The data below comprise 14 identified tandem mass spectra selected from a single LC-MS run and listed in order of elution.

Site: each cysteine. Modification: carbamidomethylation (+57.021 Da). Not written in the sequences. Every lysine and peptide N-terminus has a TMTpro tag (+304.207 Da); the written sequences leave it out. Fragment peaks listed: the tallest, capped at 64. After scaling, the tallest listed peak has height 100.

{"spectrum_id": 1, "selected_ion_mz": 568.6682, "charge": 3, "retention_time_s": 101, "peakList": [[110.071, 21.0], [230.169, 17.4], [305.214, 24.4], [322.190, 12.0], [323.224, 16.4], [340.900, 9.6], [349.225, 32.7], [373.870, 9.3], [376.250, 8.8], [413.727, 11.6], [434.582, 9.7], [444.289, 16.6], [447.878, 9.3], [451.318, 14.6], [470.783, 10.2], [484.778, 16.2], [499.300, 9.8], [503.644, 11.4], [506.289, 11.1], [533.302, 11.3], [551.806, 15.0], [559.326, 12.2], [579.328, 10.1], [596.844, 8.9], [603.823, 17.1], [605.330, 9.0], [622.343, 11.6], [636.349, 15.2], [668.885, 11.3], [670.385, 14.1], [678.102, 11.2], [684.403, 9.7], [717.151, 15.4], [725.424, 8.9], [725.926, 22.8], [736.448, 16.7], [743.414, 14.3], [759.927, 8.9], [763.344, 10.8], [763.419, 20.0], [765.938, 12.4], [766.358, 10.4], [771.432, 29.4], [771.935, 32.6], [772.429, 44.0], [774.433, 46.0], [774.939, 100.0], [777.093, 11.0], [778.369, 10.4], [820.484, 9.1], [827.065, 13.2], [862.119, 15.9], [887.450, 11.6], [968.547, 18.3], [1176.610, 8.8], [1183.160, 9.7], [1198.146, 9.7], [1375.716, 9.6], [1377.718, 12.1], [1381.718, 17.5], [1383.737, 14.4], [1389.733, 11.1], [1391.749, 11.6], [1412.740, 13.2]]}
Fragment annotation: 451.318 = y1 +K, 736.448 = y4 +PST, 622.343 = y9²⁺, 968.547 = b6, 484.778 = b6²⁺, 533.302 = b7²⁺ +P, 725.424 = b4-NH3, 305.214 = cleaved tag
Shortlist:
1. RPPSPEPSTK (prob. 90%)
PTMs: only the fixed ones | Error: -2.1 ppm | Protein match: Spectrin beta chain, non-erythrocytic 1 (SPTBN1, Q01082)

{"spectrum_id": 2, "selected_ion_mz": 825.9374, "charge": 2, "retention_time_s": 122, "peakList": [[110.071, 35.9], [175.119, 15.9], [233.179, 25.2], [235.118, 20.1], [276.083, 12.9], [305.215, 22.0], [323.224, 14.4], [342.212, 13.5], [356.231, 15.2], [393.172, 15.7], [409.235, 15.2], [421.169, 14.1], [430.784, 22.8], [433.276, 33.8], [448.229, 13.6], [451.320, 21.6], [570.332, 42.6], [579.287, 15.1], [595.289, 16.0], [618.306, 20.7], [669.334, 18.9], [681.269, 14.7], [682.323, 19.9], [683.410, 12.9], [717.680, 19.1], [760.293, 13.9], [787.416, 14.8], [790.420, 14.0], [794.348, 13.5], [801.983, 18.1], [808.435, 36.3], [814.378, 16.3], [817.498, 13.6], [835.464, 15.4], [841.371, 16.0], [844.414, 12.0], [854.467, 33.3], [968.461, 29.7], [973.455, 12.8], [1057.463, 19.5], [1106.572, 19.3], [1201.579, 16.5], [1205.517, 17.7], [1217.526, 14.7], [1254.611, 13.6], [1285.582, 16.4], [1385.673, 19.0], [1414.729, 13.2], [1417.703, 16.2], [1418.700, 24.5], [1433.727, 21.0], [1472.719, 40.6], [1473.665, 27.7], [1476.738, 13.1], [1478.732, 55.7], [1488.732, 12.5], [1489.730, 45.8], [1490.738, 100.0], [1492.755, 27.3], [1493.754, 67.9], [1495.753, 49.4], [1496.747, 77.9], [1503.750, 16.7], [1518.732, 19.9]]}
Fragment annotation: 175.119 = y1 +R, 808.435 = y6, 968.461 = y7 +C, 433.276 = b1 +Q, 570.332 = b2 +H, 683.410 = b3 +L, 618.306 = b7²⁺, 1476.738 = b9 +QL, 790.420 = y6-H2O, 1201.579 = y9-NH3, 110.071 = imm(H), 305.215 = cleaved tag
Shortlist:
1. QHLCQYTQLR (prob. 99%)
PTMs: only the fixed ones | Error: -1.8 ppm | Protein match: Growth arrest-specific protein 7 (GAS7, O60861)

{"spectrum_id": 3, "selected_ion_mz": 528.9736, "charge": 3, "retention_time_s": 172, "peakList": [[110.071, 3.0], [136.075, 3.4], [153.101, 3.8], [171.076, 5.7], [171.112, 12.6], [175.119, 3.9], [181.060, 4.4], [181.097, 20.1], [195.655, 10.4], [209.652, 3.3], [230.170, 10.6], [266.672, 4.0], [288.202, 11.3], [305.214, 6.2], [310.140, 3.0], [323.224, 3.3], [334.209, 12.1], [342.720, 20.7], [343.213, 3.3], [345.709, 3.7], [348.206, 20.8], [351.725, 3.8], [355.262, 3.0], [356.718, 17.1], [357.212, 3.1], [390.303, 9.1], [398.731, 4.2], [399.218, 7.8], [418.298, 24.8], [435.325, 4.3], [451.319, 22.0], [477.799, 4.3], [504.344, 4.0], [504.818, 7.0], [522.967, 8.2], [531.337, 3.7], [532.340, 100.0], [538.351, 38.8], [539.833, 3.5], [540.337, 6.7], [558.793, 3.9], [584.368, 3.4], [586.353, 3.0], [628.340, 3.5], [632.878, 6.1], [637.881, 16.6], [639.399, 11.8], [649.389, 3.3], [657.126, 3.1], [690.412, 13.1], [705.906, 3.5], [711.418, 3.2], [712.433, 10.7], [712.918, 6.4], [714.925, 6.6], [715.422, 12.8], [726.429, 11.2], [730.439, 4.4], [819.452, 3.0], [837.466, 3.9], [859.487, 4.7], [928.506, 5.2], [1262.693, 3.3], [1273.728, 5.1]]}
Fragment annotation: 451.319 = y1 +K, 538.351 = y2 +S, 639.399 = y3 +T, 726.429 = y4 +S, 418.298 = b1 +I, 532.340 = b2 +N, 730.439 = b4 +PT, 859.487 = b5 +E, 837.466 = y5-H2O, 712.433 = b4-H2O, 928.506 = b6-H2O, 390.303 = a1, 504.344 = a2, 522.967 = parent-H2O³⁺, 305.214 = cleaved tag
Shortlist:
1. INPTESTSK (prob. 99%)
PTMs: only the fixed ones | Error: -1.6 ppm | Protein match: Motile sperm domain-containing protein 2 (MOSPD2, Q8NHP6)

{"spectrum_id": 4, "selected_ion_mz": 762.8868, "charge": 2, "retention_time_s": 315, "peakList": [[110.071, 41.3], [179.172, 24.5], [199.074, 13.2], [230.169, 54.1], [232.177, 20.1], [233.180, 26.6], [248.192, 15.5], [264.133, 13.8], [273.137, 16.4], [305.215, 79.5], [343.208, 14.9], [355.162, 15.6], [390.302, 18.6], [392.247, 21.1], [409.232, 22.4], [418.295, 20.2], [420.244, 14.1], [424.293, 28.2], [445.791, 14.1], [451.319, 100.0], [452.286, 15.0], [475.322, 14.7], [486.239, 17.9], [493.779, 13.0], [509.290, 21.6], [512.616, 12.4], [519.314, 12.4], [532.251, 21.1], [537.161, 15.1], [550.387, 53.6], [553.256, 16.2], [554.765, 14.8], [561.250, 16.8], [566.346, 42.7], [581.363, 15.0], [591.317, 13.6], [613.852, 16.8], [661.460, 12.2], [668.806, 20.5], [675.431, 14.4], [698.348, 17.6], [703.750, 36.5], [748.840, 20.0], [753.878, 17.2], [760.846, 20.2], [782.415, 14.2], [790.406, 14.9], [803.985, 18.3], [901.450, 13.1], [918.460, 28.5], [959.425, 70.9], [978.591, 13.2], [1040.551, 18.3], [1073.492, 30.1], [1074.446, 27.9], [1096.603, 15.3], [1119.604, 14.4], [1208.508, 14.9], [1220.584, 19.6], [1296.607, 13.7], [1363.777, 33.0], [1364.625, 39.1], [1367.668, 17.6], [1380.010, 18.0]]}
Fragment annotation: 451.319 = y1 +K, 566.346 = y2 +D, 1073.492 = y6, 452.286 = b1 +F, 959.425 = b5, 1074.446 = b6 +D, 753.878 = parent-H2O²⁺, 305.215 = cleaved tag
Shortlist:
1. FCEAM[Oxidation]DK (prob. 90%)
PTMs: oxidation on M5 | Error: -1.2 ppm | Protein match: 1-phosphatidylinositol 3-phosphate 5-kinase (PIKFYVE, Q9Y2I7)

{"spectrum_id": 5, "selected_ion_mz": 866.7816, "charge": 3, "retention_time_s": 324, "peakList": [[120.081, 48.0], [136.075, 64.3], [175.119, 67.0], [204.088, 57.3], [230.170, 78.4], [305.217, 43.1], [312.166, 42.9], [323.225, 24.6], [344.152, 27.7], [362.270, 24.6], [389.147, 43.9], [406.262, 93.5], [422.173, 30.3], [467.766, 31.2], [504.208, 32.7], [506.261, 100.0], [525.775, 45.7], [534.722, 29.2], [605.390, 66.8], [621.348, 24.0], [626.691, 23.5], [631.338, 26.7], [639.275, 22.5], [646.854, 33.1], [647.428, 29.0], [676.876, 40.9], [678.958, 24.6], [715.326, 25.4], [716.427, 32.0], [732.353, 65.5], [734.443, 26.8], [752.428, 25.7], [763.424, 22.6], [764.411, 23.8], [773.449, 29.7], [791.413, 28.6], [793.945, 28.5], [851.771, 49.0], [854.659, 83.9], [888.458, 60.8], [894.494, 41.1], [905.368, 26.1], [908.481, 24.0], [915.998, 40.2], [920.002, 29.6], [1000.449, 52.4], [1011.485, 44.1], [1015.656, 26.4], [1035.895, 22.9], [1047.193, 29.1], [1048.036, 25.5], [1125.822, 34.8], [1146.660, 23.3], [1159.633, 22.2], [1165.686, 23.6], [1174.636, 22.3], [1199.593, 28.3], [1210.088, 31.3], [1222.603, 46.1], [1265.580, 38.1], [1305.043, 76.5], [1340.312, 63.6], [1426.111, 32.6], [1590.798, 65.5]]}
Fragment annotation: 175.119 = y1 +R, 506.261 = y4 +ETT, 732.353 = y6 +PE, 646.854 = y8²⁺ +QK, 406.262 = b1 +T, 715.326 = y6-NH3, 1146.660 = y7-H2O, 1011.485 = y14-NH3²⁺, 504.208 = int(PGDFS), 120.081 = imm(F), 136.075 = imm(Y), 305.217 = cleaved tag
Shortlist:
1. TPGDFSYAYQKPEETTR (prob. 90%)
PTMs: only the fixed ones | Error: -1.1 ppm | Protein match: Microtubule-associated protein 1B (MAP1B, P46821)

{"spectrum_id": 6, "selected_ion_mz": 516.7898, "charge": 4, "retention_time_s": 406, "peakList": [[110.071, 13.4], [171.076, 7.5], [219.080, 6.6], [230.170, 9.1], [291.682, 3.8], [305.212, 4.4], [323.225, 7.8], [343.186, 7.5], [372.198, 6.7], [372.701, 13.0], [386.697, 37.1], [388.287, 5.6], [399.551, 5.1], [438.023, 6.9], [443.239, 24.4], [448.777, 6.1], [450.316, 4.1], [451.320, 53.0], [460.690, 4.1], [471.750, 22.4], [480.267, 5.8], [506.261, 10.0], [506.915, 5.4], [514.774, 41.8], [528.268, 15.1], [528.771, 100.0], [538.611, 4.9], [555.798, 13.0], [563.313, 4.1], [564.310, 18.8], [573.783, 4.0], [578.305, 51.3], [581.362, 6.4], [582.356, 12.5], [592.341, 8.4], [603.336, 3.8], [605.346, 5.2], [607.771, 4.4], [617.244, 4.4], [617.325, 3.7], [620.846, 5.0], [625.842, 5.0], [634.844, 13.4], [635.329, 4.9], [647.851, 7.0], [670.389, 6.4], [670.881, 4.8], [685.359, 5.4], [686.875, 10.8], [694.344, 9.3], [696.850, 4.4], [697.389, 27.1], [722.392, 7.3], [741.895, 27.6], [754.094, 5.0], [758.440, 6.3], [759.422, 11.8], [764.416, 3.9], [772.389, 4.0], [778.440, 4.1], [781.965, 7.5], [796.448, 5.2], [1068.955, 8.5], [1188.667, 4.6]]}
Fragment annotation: 451.320 = y1 +K, 582.356 = y2 +M, 291.682 = y2²⁺, 697.389 = y3 +D, 796.448 = y4 +V, 635.329 = b3 +ENS, 772.389 = b4 +H, 386.697 = b4²⁺, 443.239 = b5²⁺ +L, 471.750 = b6²⁺ +G, 528.771 = b7²⁺ +N, 578.305 = b8²⁺ +V, 634.844 = b9²⁺ +L, 741.895 = b11²⁺ +VD, 778.440 = y4-H2O, 625.842 = b9-H2O²⁺, 110.071 = imm(H), 305.212 = cleaved tag
Shortlist:
1. ENSHLGNVLVDMK (prob. 99%)
PTMs: only the fixed ones | Error: -1.4 ppm | Protein match: Multivesicular body subunit 12B (MVB12B, Q9H7P6)

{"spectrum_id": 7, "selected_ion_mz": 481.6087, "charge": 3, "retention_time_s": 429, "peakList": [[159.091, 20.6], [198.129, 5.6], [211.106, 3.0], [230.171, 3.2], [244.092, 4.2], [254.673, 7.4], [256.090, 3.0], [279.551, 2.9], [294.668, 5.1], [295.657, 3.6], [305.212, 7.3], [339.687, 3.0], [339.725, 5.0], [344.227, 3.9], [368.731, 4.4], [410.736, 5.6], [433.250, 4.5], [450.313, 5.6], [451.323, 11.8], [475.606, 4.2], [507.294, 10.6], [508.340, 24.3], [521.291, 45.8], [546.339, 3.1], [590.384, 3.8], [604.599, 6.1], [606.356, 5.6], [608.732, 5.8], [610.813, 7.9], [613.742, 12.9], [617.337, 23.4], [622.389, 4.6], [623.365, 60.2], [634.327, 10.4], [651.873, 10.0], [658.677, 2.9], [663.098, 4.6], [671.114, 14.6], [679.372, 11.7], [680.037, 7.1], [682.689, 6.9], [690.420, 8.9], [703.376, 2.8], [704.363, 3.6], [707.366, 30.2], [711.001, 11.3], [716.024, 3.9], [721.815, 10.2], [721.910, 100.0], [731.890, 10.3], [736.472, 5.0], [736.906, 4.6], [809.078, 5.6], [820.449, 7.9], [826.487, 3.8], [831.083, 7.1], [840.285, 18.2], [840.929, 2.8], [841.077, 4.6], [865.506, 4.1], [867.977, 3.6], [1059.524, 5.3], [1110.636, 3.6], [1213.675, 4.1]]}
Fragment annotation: 451.323 = y1 +K, 508.340 = y2 +G, 254.673 = y2²⁺, 623.365 = y3 +D, 368.731 = y4²⁺ +L, 521.291 = b2 +TD, 707.366 = b3 +W, 820.449 = b4 +L, 679.372 = a3, 475.606 = parent-H2O³⁺, 721.910 = parent²⁺, 159.091 = imm(W), 305.212 = cleaved tag
Shortlist:
1. TDWLDGK (prob. 95%)
PTMs: only the fixed ones | Error: -1.4 ppm

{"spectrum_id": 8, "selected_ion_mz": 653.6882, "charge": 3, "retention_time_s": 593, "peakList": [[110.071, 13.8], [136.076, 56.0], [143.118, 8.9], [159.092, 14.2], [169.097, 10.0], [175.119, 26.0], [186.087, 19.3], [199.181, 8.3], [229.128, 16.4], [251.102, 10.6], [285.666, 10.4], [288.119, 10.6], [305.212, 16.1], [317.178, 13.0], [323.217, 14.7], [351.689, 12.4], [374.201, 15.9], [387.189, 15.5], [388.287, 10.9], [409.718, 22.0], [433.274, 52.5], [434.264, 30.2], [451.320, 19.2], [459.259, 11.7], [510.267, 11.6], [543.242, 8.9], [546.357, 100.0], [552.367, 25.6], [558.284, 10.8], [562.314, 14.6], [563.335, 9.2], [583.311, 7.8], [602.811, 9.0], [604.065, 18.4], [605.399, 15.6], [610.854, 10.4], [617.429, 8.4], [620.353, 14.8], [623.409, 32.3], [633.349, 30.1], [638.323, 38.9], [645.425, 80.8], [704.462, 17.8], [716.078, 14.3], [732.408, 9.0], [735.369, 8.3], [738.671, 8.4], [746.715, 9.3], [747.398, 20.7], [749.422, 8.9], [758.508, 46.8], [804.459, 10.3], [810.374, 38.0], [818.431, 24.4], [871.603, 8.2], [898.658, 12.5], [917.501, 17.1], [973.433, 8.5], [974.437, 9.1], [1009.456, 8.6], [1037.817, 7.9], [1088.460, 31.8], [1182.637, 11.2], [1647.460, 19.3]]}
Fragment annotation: 175.119 = y1 +R, 510.267 = y4 +YTA, 638.323 = y5 +Q, 810.374 = y7 +GD, 973.433 = y8 +Y, 1088.460 = y9 +D, 433.274 = b1 +Q, 546.357 = b2 +L, 645.425 = b3 +V, 758.508 = b4 +L, 871.603 = b5 +I, 229.128 = y2-NH3, 617.429 = a3, 136.076 = imm(Y), 305.212 = cleaved tag, 974.437 = y8+i
Shortlist:
1. QLVLIDYGDQYTAR (prob. 99%)
PTMs: only the fixed ones | Error: -0.3 ppm | Protein match: Nucleoside diphosphate kinase homolog 7 (NME7, Q9Y5B8)

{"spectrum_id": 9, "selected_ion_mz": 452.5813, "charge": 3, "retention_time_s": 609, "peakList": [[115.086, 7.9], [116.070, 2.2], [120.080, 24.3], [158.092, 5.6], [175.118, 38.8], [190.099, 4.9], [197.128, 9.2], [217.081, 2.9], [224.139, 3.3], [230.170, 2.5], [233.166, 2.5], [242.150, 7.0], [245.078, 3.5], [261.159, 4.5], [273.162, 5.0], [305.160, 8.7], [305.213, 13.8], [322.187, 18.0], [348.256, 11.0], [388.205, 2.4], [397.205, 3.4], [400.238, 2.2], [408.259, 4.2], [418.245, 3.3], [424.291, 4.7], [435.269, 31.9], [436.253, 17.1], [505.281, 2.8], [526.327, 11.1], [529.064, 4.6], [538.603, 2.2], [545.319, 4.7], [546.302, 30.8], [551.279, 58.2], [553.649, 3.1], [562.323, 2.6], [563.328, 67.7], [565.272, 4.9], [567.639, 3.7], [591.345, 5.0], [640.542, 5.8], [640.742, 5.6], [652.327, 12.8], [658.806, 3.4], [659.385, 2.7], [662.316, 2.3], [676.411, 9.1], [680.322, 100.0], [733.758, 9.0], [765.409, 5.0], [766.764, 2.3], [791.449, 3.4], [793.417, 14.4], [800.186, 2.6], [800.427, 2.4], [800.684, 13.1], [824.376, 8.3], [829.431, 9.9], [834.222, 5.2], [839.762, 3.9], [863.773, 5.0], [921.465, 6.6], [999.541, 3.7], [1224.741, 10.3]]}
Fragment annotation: 175.118 = y1 +R, 322.187 = y2 +F, 435.269 = y3 +L, 563.328 = y4 +Q, 676.411 = y5 +L, 436.253 = b1 +M, 551.279 = b2 +D, 680.322 = b3 +E, 921.465 = b5 +LQ, 158.092 = y1-NH3, 305.160 = y2-NH3, 418.245 = y3-NH3, 545.319 = y4-H2O, 546.302 = y4-NH3, 659.385 = y5-NH3, 662.316 = b3-H2O, 408.259 = a1, 652.327 = a3, 233.166 = int(LF-CO), 242.150 = int(LQ), 261.159 = int(LF), 120.080 = imm(F), 305.213 = cleaved tag
Shortlist:
1. MDELQLFR (prob. 99%)
PTMs: only the fixed ones | Error: -1.4 ppm | Protein match: Transitional endoplasmic reticulum ATPase (VCP, P55072)

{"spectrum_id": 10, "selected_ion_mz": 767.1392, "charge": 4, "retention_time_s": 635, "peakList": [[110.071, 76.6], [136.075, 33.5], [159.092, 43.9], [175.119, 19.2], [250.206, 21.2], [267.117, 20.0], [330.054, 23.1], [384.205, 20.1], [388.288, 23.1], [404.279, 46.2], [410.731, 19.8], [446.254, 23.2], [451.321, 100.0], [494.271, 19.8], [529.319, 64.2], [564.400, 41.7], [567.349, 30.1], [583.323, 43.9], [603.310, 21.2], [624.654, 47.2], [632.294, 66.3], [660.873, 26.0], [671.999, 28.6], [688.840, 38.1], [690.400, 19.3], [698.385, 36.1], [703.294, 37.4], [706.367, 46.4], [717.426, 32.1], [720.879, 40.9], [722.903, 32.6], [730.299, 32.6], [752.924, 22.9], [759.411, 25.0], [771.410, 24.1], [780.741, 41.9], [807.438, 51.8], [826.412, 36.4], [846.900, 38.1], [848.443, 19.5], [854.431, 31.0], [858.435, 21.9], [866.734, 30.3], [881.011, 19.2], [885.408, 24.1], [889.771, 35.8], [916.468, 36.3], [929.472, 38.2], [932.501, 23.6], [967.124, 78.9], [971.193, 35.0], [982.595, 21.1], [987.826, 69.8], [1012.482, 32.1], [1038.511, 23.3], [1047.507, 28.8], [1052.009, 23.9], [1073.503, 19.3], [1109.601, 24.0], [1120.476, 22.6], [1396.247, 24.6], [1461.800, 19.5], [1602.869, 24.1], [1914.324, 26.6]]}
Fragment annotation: 451.321 = y1 +K, 564.400 = y2 +I, 529.319 = y6²⁺, 932.501 = y12²⁺, 404.279 = b1 +V, 567.349 = b2 +Y, 698.385 = b3 +M, 1073.503 = b6 +CNT, 722.903 = y9-NH3²⁺, 110.071 = imm(H), 136.075 = imm(Y), 159.092 = imm(W)
Shortlist:
1. VYMCNTESEWYQIHENIIK (prob. 90%)
PTMs: only the fixed ones | Error: -0.2 ppm | Protein match: Dedicator of cytokinesis protein 4 (DOCK4, Q8N1I0)

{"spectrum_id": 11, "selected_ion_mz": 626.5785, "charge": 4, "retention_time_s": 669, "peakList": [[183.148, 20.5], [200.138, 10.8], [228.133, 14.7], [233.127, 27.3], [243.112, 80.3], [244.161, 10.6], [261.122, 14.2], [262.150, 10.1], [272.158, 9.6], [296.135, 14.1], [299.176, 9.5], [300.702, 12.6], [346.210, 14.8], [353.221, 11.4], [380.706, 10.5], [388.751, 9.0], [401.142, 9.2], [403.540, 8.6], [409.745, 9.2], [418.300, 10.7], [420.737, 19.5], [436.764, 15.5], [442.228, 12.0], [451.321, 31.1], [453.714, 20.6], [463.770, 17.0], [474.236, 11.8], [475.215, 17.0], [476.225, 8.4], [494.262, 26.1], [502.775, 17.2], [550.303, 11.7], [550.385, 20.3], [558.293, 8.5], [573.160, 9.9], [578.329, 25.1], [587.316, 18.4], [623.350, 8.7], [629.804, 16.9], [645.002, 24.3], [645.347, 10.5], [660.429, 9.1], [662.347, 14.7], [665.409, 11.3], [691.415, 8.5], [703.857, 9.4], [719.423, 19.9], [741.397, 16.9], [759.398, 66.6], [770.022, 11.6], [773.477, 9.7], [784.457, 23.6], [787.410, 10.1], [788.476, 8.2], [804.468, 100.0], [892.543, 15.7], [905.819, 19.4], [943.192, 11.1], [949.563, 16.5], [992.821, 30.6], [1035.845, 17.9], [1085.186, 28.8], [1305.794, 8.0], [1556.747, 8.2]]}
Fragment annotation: 262.150 = y2 +SR, 662.347 = y6, 759.398 = y7 +P, 629.804 = y11²⁺, 1556.747 = y14 +GQL, 418.300 = b1 +L, 578.329 = b2 +C, 691.415 = b3 +L, 558.293 = y5-NH3, 741.397 = y7-H2O
Shortlist:
1. LCLQQGQLCEPLPSLAESR (prob. 90%)
PTMs: only the fixed ones | Error: -1.8 ppm | Protein match: Nicotinate phosphoribosyltransferase (NAPRT, Q6XQN6)

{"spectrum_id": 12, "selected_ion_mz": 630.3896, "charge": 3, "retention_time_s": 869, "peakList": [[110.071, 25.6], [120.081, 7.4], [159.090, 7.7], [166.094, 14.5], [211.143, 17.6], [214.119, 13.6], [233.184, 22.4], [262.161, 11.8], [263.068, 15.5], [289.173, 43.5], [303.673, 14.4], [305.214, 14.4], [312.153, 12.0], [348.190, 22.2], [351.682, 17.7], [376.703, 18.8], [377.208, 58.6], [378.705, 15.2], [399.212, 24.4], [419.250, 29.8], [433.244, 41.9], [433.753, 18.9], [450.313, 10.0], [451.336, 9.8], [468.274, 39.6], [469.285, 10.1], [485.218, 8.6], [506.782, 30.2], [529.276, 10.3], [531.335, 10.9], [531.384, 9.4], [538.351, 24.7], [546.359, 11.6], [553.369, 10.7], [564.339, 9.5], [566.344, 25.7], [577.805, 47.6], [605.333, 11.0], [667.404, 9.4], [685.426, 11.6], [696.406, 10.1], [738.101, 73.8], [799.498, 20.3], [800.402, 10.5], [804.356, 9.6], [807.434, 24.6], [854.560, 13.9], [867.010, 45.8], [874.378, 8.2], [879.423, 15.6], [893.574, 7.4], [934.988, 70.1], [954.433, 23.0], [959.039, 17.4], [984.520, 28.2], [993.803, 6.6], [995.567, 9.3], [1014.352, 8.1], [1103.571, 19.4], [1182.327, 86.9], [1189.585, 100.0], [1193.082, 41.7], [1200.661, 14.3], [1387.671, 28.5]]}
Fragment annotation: 538.351 = y2 +SK, 468.274 = b1 +Y, 605.333 = b2 +H, 376.703 = b3²⁺ +F, 433.244 = b4²⁺ +L, 667.404 = y3-H2O, 893.574 = y5-H2O, 110.071 = imm(H), 120.081 = imm(F), 305.214 = cleaved tag
Shortlist:
1. YHFLILLFSK (prob. 90%)
PTMs: only the fixed ones | Error: -0.1 ppm | Protein match: FACT complex subunit SSRP1 (SSRP1, Q08945)

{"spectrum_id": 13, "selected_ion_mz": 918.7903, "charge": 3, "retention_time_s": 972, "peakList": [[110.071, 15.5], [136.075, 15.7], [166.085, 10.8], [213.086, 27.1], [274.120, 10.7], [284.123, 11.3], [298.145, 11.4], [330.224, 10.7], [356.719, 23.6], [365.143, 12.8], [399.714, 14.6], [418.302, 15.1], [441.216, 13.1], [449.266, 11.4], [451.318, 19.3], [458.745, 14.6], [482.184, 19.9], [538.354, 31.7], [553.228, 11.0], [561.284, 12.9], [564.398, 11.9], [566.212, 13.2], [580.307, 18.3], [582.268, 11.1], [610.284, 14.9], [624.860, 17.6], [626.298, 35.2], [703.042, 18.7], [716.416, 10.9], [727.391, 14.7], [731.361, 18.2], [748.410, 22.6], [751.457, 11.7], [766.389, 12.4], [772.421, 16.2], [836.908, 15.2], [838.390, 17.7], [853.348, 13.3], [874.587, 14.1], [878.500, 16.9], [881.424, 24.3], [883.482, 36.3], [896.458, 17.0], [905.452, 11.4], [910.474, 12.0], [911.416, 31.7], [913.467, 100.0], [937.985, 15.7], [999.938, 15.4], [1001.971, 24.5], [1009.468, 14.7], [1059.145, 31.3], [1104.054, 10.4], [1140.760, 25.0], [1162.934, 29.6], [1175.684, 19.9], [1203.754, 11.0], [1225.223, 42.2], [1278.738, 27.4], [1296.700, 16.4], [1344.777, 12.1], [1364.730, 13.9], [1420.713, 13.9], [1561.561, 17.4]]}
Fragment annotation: 451.318 = y1 +K, 538.354 = y2 +S, 449.266 = b2 +GS, 580.307 = b3 +M, 766.389 = b4 +W, 881.424 = b5 +D, 1009.468 = b6 +Q
Shortlist:
1. GSMWDQLEDAAMETFSISK (prob. 90%)
PTMs: only the fixed ones | Error: -1.7 ppm | Protein match: MAP kinase-activating death domain protein (MADD, Q8WXG6)

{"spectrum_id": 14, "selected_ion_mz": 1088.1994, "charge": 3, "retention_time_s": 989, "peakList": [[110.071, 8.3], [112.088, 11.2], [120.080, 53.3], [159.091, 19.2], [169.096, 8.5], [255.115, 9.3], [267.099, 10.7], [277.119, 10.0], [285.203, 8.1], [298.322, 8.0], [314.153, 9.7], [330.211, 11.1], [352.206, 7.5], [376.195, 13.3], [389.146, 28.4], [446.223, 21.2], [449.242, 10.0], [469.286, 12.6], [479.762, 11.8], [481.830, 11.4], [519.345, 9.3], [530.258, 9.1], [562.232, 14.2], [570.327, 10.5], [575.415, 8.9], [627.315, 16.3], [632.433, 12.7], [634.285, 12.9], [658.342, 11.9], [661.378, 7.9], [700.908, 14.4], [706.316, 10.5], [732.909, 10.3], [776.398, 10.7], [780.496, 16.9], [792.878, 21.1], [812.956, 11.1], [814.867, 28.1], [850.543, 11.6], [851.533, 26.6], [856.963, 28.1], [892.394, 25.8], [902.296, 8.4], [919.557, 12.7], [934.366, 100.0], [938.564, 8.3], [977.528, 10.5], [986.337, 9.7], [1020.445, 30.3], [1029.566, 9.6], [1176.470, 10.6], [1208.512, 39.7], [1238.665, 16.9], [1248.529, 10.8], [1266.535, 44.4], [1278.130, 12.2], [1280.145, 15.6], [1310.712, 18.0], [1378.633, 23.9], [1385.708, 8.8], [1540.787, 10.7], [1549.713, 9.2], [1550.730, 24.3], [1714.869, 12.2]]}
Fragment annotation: 376.195 = y3 +NSR, 634.285 = y5 +EE, 1020.445 = y8 +EWA, 1208.512 = y10 +ST, 1378.633 = y12 +LG, 519.345 = b2 +TI, 632.433 = b3 +L, 850.543 = b5 +FA, 1238.665 = b8 +SWD, 1714.869 = b12, 1248.529 = y11-NH3, 919.557 = b6-H2O, 389.146 = int(SWD), 112.088 = imm(R-NH3), 120.080 = imm(F), 159.091 = imm(W)
Shortlist:
1. TILFASWDAEEFGLLGSTEWAEENSR (prob. 90%)
PTMs: only the fixed ones | Error: -0.8 ppm | Protein match: Glutamate carboxypeptidase 2 (FOLH1, Q04609)

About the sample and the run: Taxonomy: Homo sapiens. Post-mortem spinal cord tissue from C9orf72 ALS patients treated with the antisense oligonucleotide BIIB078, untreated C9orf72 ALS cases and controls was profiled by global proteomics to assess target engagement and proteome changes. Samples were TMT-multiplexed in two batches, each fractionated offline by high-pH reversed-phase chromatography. The peptides come from proteins digested with trypsin. These are HCD spectra acquired on Orbitrap Astral.